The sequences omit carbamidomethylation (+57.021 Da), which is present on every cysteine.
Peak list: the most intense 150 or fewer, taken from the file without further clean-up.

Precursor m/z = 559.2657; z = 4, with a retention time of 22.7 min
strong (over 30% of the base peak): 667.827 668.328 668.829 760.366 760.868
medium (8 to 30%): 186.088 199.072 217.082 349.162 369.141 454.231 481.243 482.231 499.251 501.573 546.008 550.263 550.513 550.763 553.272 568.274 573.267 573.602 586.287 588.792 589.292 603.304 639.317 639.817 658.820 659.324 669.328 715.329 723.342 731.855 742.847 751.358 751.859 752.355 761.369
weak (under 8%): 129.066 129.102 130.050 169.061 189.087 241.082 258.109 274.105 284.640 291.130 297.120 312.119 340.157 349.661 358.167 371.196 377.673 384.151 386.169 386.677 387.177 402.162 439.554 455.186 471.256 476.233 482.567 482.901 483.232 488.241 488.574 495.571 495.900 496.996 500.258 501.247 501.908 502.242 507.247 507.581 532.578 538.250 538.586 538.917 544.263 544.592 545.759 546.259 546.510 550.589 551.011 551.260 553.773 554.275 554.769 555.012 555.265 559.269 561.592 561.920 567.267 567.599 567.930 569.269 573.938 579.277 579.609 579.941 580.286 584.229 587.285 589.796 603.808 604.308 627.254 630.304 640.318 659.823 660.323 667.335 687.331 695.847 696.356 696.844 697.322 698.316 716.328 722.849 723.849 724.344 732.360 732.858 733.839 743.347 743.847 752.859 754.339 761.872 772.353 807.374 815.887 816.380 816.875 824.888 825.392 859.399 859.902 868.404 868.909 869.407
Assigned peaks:
y9^2: 553.272
y10^2: 588.792
y11^2: 639.317
y12^2: 667.827
y13^2: 731.855
y13^3: 488.241
y14^2: 760.366
y14^3: 507.247
y15^2: 824.888
y15^3: 550.263
y16^2: 868.404
y16^3: 579.277
b2: 258.109
b4: 386.169
b5: 499.251
b6: 586.287
b7: 715.329
b8: 772.353
y1-H2O: 130.050
y9-H2O^2: 544.263
y12-H2O^2: 658.820
y13-H2O^2: 722.849
y13-NH3^2: 723.342
y14-H2O^2: 751.358
y14-NH3^2: 751.859
y15-H2O^2: 815.887
y15-NH3^2: 816.380
y16-H2O^2: 859.399
b2-NH3: 241.082
b3-NH3: 312.119
b4-NH3: 369.141
b5-H2O: 481.243
b5-NH3: 482.231
b6-H2O: 568.274
b7-H2O: 697.322
b8-H2O: 754.339
a5: 471.256
a7: 687.331
precursor-H2O^4: 554.769
precursor-NH3^4: 555.012
precursor^4: 559.269
int. AG: 129.066
int. GQ: 186.088
int. SE-CO: 189.087
int. SE-H2O: 199.072
int. SE: 217.082
int. SEG: 274.105
int. EAGI: 371.196
int. SEGQ: 402.162
b5-NH3 13C: 483.232
y13^3 13C: 488.574
b5 13C: 500.258
y14^3 13C: 507.581
y9^2 13C: 553.773
y9^2 13C2: 554.275
precursor-NH3^4 13C: 555.265
y16^3 13C: 579.609
y16^3 13C2: 579.941
b6 13C: 587.285
y10^2 13C: 589.292
y10^2 13C2: 589.796
y11^2 13C: 639.817
y11^2 13C2: 640.318
y12-H2O^2 13C: 659.324
y12-H2O^2 13C2: 659.823
y12-H2O^2 13C3: 660.323
y12^2 13C: 668.328
y12^2 13C2: 668.829
y12^2 13C3: 669.328
b7 13C: 716.328
y13-NH3^2 13C: 723.849
y13^2 13C: 732.360
y13^2 13C2: 732.858
y14-NH3^2 13C: 752.355
y14-NH3^2 13C2: 752.859
y14^2 13C: 760.868
y14^2 13C2: 761.369
y14^2 13C3: 761.872
y15-NH3^2 13C: 816.875
y15^2 13C: 825.392
y16-H2O^2 13C: 859.902
y16^2 13C: 868.909
y16^2 13C2: 869.407
Best candidate: QEAGISEGQGTAGEEEEKKKQ[Deamidated] 0.99
Elemental formula: C90H148N26O40; Error: -0.4 ppm; Organism: Homo sapiens; Precursor neutral mass: 2233.034 Da; Order not shown by the fragments: Q1-E2, A3-G4, G13-Q21

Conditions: The sample was obtained from Homo sapiens. Precursors were fragmented using HCD.